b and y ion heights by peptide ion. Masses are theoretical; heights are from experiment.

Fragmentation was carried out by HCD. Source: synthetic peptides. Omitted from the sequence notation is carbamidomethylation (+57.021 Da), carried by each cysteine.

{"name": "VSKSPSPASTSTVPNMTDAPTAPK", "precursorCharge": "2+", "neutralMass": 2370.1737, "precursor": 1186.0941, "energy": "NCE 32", "peaks": [[147.113,3,"y1"],[244.166,31,"y2"],[315.203,15,"y3"],[402.235,23,"b4"],[416.250,3,"y4"],[499.287,2,"b5"],[513.303,37,"y5"],[584.340,38,"y6"],[586.320,9,"b6"],[699.367,4,"y7"],[754.409,3,"b8"],[800.415,7,"y8"],[841.441,4,"b9"],[893.438,12,"y18^2+"],[894.428,3,"b18^2+"],[929.946,2,"b19^2+"],[931.455,4,"y9"],[942.489,4,"b10"],[985.480,15,"y20^2+"],[1028.996,11,"y21^2+"],[1029.521,10,"b11"],[1045.498,2,"y10"],[1093.044,12,"y22^2+"],[1130.569,7,"b12"],[1136.560,6,"y23^2+"],[1142.551,100,"y11"],[1229.637,23,"b13"],[1241.620,12,"y12"],[1342.667,9,"y13"],[1429.699,12,"y14"],[1530.747,10,"y15"],[1617.779,8,"y16"],[1785.869,14,"y18"],[1787.848,7,"b18"],[1858.885,5,"b19"]]}

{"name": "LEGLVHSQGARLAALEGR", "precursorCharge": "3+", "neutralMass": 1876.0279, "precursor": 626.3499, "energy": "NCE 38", "peaks": [[175.119,61,"y1"],[181.095,7,"y3^2+"],[232.140,51,"y2"],[243.134,36,"b2"],[300.155,57,"b3"],[361.183,5,"y3"],[413.239,6,"b4"],[507.296,9,"y10^2+"],[545.304,5,"y5"],[571.325,17,"y11^2+"],[614.841,68,"y12^2+"],[616.341,10,"y6"],[683.371,100,"y13^2+"],[729.425,13,"y7"],[732.905,53,"y14^2+"],[817.958,47,"y16^2+"],[882.479,20,"y17^2+"]]}

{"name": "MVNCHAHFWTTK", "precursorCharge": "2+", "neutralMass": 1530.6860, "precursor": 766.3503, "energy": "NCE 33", "peaks": [[147.113,100,"y1"],[231.116,57,"b2"],[248.160,100,"y2"],[345.159,35,"b3"],[349.208,90,"y3"],[425.676,12,"b7^2+"],[499.210,22,"b8^2+"],[505.190,15,"b4"],[514.259,19,"y8^2+"],[535.287,63,"y4"],[592.250,15,"b9^2+"],[594.274,21,"y9^2+"],[642.249,41,"b5"],[642.774,28,"b10^2+"],[651.296,78,"y10^2+"],[682.356,44,"y5"],[693.298,16,"b11^2+"],[700.830,33,"y11^2+"],[713.286,68,"b6"],[819.415,67,"y6"],[850.345,63,"b7"],[890.452,61,"y7"],[997.413,75,"b8"],[1027.511,36,"y8"],[1183.492,27,"b9"],[1187.542,33,"y9"],[1284.540,15,"b10"],[1301.584,41,"y10"]]}

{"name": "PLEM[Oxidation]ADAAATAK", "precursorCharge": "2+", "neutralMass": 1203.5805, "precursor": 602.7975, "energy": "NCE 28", "peaks": [[147.113,52,"y1"],[211.144,98,"b2"],[218.150,28,"y2"],[319.198,21,"y3"],[340.187,52,"b3"],[390.235,16,"y4"],[461.272,10,"y5"],[487.222,26,"b4"],[497.729,22,"y10^2+"],[532.309,23,"y6"],[554.271,31,"y11^2+"],[558.259,13,"b5"],[647.336,31,"y7"],[673.286,28,"b6"],[718.373,49,"y8"],[744.323,14,"b7"],[815.360,16,"b8"],[865.408,54,"y9"],[886.398,17,"b9"],[994.451,100,"y10"],[1107.535,29,"y11"]]}

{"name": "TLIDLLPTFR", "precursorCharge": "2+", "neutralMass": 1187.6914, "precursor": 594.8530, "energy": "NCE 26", "peaks": [[175.119,3,"y1"],[215.139,90,"b2"],[322.187,1,"y2"],[328.223,14,"b3"],[423.235,2,"y3"],[443.250,22,"b4"],[487.787,13,"y8^2+"],[520.288,100,"y4"],[544.329,1,"y9^2+"],[556.334,20,"b5"],[633.372,41,"y5"],[669.418,9,"b6"],[746.456,27,"y6"],[861.483,71,"y7"],[974.567,70,"y8"]]}

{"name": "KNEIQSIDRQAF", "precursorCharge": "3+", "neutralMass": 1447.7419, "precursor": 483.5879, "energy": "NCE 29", "peaks": [[166.086,56,"y1"],[237.123,8,"y2"],[243.140,5,"b4^2+"],[243.145,5,"b2"],[307.169,11,"b5^2+"],[318.659,1,"y5^2+"],[350.685,7,"b6^2+"],[365.182,1,"y3"],[372.188,15,"b3"],[375.201,4,"y6^2+"],[418.717,1,"y7^2+"],[464.740,1,"b8^2+"],[482.746,1,"y8^2+"],[485.272,37,"b4"],[521.283,9,"y4"],[539.288,1,"y9^2+"],[542.791,5,"b9^2+"],[606.820,20,"b10^2+"],[613.330,14,"b5"],[636.310,100,"y5"],[642.339,39,"b11^2+"],[700.362,24,"b6"],[749.394,19,"y6"],[836.426,44,"y7"],[928.473,1,"b8"],[964.485,1,"y8"],[1084.575,1,"b9"]]}

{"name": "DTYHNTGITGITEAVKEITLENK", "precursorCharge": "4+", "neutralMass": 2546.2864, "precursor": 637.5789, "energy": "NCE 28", "peaks": [[131.081,1,"y2^2+"],[147.113,4,"y1"],[217.082,5,"b2"],[261.156,7,"y2"],[366.651,1,"b6^2+"],[390.198,2,"y3"],[395.162,9,"b7^2+"],[451.704,4,"b8^2+"],[458.921,2,"y12^3+"],[487.779,2,"y8^2+"],[496.615,1,"y13^3+"],[502.228,12,"b9^2+"],[503.282,1,"y4"],[517.204,1,"b4"],[530.738,2,"b10^2+"],[537.314,1,"y9^2+"],[549.305,17,"y15^3+"],[572.832,5,"y10^2+"],[587.000,1,"y16^3+"],[604.330,6,"y5"],[631.247,1,"b5"],[637.354,100,"y11^2+"],[687.877,33,"y12^2+"],[717.414,3,"y6"],[723.390,1,"y20^3+"],[732.295,2,"b6"],[744.419,13,"y13^2+"],[772.930,47,"y14^2+"],[777.745,3,"y21^3+"],[789.316,32,"b7"],[823.454,57,"y15^2+"],[846.457,4,"y7"],[879.996,4,"y16^2+"],[902.400,17,"b8"],[908.507,1,"y17^2+"],[915.947,1,"b17^2+"],[974.552,2,"y8"],[1003.448,1,"b9"],[1060.469,3,"b10"]]}

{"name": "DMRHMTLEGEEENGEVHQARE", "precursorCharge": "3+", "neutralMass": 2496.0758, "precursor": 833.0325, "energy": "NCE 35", "peaks": [[148.060,8,"y1"],[247.075,2,"b2"],[270.621,2,"b4^2+"],[304.162,12,"y2"],[320.662,52,"y5^2+"],[336.141,12,"b5^2+"],[370.196,14,"y6^2+"],[375.199,36,"y3"],[386.665,51,"b6^2+"],[403.176,24,"b3"],[434.717,4,"y7^2+"],[443.207,14,"b7^2+"],[463.228,11,"y8^2+"],[503.257,67,"y4"],[507.728,29,"b8^2+"],[520.249,12,"y9^2+"],[536.239,42,"b9^2+"],[540.235,29,"b4"],[584.771,3,"y10^2+"],[600.760,33,"b10^2+"],[640.316,100,"y5"],[649.292,6,"y11^2+"],[665.282,22,"b11^2+"],[671.275,27,"b5"],[729.803,12,"b12^2+"],[739.385,61,"y6"],[742.324,6,"y13^2+"],[772.323,32,"b6"],[786.825,5,"b13^2+"],[806.845,3,"y14^2+"],[815.335,12,"b14^2+"],[868.427,14,"y7"],[879.857,6,"b15^2+"],[885.407,25,"b7"],[925.449,39,"y8"],[1014.450,29,"b8"],[1039.492,41,"y9"],[1071.471,15,"b9"],[1168.534,19,"y10"],[1200.514,14,"b10"],[1297.577,7,"y11"],[1329.556,7,"b11"]]}

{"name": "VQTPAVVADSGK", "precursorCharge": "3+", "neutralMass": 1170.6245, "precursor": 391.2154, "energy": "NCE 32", "peaks": [[147.113,29,"y1"],[204.134,31,"y2"],[228.134,10,"b2"],[288.653,4,"y6^2+"],[291.166,82,"y3"],[338.187,2,"y7^2+"],[406.193,44,"y4"],[426.235,6,"b4"],[477.230,100,"y5"],[497.272,31,"b5"],[576.299,65,"y6"],[675.367,6,"y7"]]}

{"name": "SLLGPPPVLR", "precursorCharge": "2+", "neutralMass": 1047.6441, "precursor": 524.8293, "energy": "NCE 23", "peaks": [[175.119,1,"y1"],[201.123,49,"b2"],[288.203,1,"y2"],[291.192,1,"y5^2+"],[314.207,29,"b3"],[339.719,75,"y6^2+"],[368.229,10,"y7^2+"],[371.229,26,"b4"],[387.271,1,"y3"],[424.771,59,"y8^2+"],[468.282,2,"b5"],[481.313,2,"y9^2+"],[484.324,2,"y4"],[565.334,1,"b6"],[581.377,11,"y5"],[678.430,68,"y6"],[735.451,100,"y7"],[761.456,1,"b8"],[848.535,32,"y8"],[874.540,1,"b9"]]}

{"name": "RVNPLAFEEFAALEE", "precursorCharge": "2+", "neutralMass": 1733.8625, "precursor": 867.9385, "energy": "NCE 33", "peaks": [[148.060,21,"y1"],[277.103,14,"y2"],[370.220,16,"b3"],[464.256,19,"b8^2+"],[528.777,47,"b9^2+"],[580.357,15,"b5"],[602.311,36,"b10^2+"],[637.830,35,"b11^2+"],[651.394,46,"b6"],[798.462,42,"b7"],[927.505,22,"b8"],[1056.547,100,"b9"],[1203.616,31,"b10"],[1274.653,31,"b11"],[1345.690,49,"b12"],[1458.774,14,"b13"]]}

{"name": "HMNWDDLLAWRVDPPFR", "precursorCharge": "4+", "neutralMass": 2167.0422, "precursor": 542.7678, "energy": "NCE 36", "peaks": [[175.119,13,"y1"],[269.107,12,"b2"],[383.150,3,"b3"],[419.240,3,"y3"],[516.293,100,"y4"],[536.788,7,"y8^2+"],[572.307,18,"y9^2+"],[628.849,9,"y10^2+"],[684.256,4,"b5"],[799.283,20,"b6"],[912.367,7,"b7"]]}